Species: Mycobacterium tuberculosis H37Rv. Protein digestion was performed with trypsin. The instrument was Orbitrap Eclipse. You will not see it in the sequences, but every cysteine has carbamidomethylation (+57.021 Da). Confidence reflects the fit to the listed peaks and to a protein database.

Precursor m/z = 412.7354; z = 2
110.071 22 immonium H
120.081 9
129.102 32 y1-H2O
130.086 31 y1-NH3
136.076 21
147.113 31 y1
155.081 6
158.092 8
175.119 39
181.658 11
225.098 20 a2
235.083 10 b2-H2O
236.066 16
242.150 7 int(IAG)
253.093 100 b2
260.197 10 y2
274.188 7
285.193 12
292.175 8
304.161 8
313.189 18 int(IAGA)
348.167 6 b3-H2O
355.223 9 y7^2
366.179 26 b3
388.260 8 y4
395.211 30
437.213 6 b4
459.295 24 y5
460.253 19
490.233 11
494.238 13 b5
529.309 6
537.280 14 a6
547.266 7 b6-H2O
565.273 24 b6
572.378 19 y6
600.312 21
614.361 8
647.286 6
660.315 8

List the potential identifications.
DHIAGAIK
ID confidence: very strong

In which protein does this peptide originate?
Putative thiosulfate sulfurtransferase (cysA1, P9WHF9), residues 37 to 44.

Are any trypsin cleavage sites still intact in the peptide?
None were missed.

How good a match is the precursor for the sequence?
We calculate m/z 412.7349, so the error is +1.3 ppm.

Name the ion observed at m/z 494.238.
That peak, m/z 494.238, is b5: the first 5 residues (DHIAG), charge 1+.